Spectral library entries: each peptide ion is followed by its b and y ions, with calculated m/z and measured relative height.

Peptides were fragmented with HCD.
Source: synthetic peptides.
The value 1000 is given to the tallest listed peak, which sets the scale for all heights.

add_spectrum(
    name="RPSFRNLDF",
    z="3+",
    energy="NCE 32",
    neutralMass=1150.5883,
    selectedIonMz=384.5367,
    mz=np.array([166.086, 254.161, 281.113, 322.685, 341.193, 379.706, 436.248, 488.262, 493.762]),
    h=np.array([890, 120, 40, 400, 50, 1000, 200, 80, 830]),
    ion=["y1", "b2", "y2", "b5++", "b3", "b6++", "b7++", "b4", "b8++"]
)

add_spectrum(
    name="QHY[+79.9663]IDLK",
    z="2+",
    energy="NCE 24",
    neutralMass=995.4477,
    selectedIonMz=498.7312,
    mz=np.array([147.113, 260.197, 266.125, 375.224, 434.702, 488.308, 731.338, 737.265, 850.349, 868.396]),
    h=np.array([210, 1000, 30, 30, 70, 30, 140, 70, 30, 20]),
    ion=["y1", "y2", "b2", "y3", "y6++", "y4", "y5", "b5", "b6", "y6"]
)

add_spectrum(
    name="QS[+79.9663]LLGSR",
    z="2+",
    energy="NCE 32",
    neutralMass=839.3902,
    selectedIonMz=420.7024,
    mz=np.array([175.119, 216.632, 262.151, 296.064, 319.172, 432.257, 545.341, 712.339]),
    h=np.array([130, 30, 70, 20, 1000, 610, 150, 10]),
    ion=["y1", "y4++", "y2", "b2", "y3", "y4", "y5", "y6"]
)

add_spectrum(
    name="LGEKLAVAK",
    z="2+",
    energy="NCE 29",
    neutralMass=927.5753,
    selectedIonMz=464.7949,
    mz=np.array([147.113, 171.113, 218.150, 300.155, 315.221, 317.218, 356.224, 379.742, 388.255, 408.253, 428.250, 501.340, 541.334, 612.372, 629.434, 711.440, 758.477, 782.477, 815.499]),
    h=np.array([480, 220, 400, 90, 60, 110, 20, 90, 160, 1000, 90, 310, 120, 250, 270, 310, 200, 220, 520]),
    ion=["y1", "b2", "y2", "b3", "y6++", "y3", "b7++", "y7++", "y4", "y8++", "b4", "y5", "b5", "b6", "y6", "b7", "y7", "b8", "y8"]
)

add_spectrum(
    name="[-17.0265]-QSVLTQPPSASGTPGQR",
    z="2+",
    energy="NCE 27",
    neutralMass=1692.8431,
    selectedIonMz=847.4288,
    mz=np.array([175.119, 298.140, 411.224, 457.252, 479.241, 512.271, 527.767, 615.321, 640.330, 702.353, 773.390, 860.422, 957.475, 1054.528, 1182.586, 1283.634]),
    h=np.array([30, 50, 160, 100, 30, 180, 710, 20, 20, 60, 30, 20, 60, 1000, 50, 20]),
    ion=["y1", "b3", "b4", "y4", "y10++", "b5", "y11++", "y6", "b6", "y7", "y8", "y9", "y10", "y11", "y12", "y13"]
)

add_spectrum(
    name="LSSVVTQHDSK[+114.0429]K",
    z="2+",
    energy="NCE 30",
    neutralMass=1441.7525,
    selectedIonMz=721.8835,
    mz=np.array([147.113, 201.123, 288.155, 387.224, 389.251, 476.283, 479.241, 528.775, 578.309, 591.310, 621.826, 665.341, 728.369, 856.427, 957.475, 967.484, 1056.543, 1155.612, 1242.644]),
    h=np.array([90, 130, 130, 170, 90, 150, 100, 290, 150, 190, 620, 480, 410, 210, 1000, 110, 520, 110, 150]),
    ion=["y1", "b2", "b3", "b4", "y2", "y3", "y7++", "y8++", "y9++", "y4", "y10++", "y11++", "y5", "y6", "y7", "b9", "y8", "y9", "y10"]
)

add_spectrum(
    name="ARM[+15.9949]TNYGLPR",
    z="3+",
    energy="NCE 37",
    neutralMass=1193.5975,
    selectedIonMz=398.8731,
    mz=np.array([136.589, 175.119, 188.094, 228.146, 272.172, 295.639, 375.181, 385.256, 442.277, 476.229, 590.271, 605.341, 719.383, 810.356]),
    h=np.array([60, 640, 20, 130, 960, 10, 80, 190, 1000, 140, 220, 250, 20, 10]),
    ion=["y2++", "y1", "b3++", "b2", "y2", "b5++", "b3", "y3", "y4", "b4", "b5", "y5", "y6", "b7"]
)

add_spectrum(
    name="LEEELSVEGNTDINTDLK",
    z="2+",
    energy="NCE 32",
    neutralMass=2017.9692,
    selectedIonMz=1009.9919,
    mz=np.array([147.113, 243.134, 260.197, 372.177, 375.224, 476.271, 501.219, 590.314, 614.303, 701.335, 703.398, 818.425, 919.473, 1033.516, 1090.537, 1201.558, 1219.580, 1318.649, 1405.681, 1518.765, 1647.807]),
    h=np.array([190, 1000, 250, 760, 180, 230, 630, 600, 90, 70, 400, 230, 200, 160, 820, 190, 890, 400, 750, 190, 50]),
    ion=["y1", "b2", "y2", "b3", "y3", "y4", "b4", "y5", "b5", "b6", "y6", "y7", "y8", "y9", "y10", "b11", "y11", "y12", "y13", "y14", "y15"]
)

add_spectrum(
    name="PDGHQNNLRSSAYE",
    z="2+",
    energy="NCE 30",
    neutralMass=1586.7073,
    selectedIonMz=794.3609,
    mz=np.array([148.060, 213.087, 311.124, 407.167, 516.752, 535.226, 560.268, 603.784, 639.303, 659.810, 688.321, 712.326, 720.834, 745.835, 825.410, 939.453, 1053.496, 1181.555, 1277.598]),
    h=np.array([170, 180, 320, 530, 140, 290, 170, 330, 970, 550, 790, 510, 1000, 390, 200, 260, 580, 800, 190]),
    ion=["y1", "b2", "y2", "b4", "b9++", "b5", "b10++", "b11++", "b12++", "y11++", "y12++", "y6", "b13++", "y13++", "y7", "y8", "y9", "y10", "b12"]
)